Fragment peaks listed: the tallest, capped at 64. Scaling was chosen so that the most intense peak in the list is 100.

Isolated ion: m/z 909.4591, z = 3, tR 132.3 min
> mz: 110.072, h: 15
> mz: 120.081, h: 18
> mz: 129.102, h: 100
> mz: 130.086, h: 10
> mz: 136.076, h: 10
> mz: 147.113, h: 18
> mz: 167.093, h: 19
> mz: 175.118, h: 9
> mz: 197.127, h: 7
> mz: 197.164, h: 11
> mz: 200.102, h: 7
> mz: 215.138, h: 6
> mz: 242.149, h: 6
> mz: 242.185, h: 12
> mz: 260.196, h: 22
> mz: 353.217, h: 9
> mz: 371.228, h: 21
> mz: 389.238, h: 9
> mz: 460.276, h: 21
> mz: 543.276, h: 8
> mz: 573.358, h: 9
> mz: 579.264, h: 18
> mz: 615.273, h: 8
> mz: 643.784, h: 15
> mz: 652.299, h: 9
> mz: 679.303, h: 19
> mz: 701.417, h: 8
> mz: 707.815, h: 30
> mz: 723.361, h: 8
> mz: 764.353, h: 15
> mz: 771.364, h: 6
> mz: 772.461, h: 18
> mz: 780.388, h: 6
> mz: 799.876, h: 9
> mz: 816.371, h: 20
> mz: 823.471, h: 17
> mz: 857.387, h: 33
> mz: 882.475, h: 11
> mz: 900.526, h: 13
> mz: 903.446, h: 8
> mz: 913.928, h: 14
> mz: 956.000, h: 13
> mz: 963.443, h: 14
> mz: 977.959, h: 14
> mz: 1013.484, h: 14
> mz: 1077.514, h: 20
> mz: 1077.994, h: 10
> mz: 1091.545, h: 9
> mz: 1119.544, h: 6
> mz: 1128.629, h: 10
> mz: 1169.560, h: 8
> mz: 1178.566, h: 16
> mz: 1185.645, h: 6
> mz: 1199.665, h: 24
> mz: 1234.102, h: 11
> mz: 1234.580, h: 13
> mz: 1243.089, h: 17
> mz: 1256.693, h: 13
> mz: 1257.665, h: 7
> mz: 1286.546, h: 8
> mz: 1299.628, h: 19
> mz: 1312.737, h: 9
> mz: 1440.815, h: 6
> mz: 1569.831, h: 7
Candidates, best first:
1. KLEGDASDFH[Carbamidomethyl]EQIADLQAQIAELK	highly likely, 90%
Elemental formula: C118H188N32O42
Monoisotopic mass: 2725.3559 Da
Precursor error: -0.2 ppm
Explained intensity: 79%
Bonds covered: 20 of 23
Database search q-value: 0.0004
Source protein: Myosin-11 (Myh11, O08638)
Protein positions: 1059-1082
Protein's organism: Mus musculus
Observed mass: 2725.355 Da
Residues whose order the peaks leave open: G4-D5, A6-D8
Ions assigned: H immonium = 110.072, F immonium = 120.081, y1-H2O = 129.102, y1-NH3 = 130.086, y1 = 147.113, int. QA = 200.102, int. QI = 242.149, b2 = 242.185, y2 = 260.196, b3-H2O = 353.217, b3 = 371.228, y3 = 389.238, y4 = 460.276, b5 = 543.276, y5 = 573.358, b10^2 = 579.264, b11^2 = 643.784, y6 = 701.417, b12^2 = 707.815, b13^2 = 764.353, y7 = 772.461, b14^2 = 799.876, b8 = 816.371, b15^2 = 857.387, y15^2 = 882.475, y8 = 900.526, prec-H2O^3 = 903.446, b16^2 = 913.928, y16^2 = 956.000, b9 = 963.443, b17^2 = 977.959, b18^2 = 1013.484, b19^2 = 1077.514, y10 = 1128.629, b21^2 = 1169.560, y21^2 = 1178.566, y11 = 1199.665, b22^2 = 1234.102, y22-NH3^2 = 1234.580, y22^2 = 1243.089, b11 = 1286.546, y23^2 = 1299.628, y12 = 1312.737, y13 = 1440.815, y14 = 1569.831

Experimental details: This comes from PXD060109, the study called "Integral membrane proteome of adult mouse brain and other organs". Sample from Mus musculus. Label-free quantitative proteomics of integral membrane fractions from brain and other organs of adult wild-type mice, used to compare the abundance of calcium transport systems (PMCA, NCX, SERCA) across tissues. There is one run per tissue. Conditions of this sample: genotype: wild type; material: bladder; extract: integral membrane fraction (carbonate-extracted); time: adult. Proteins were digested with trypsin.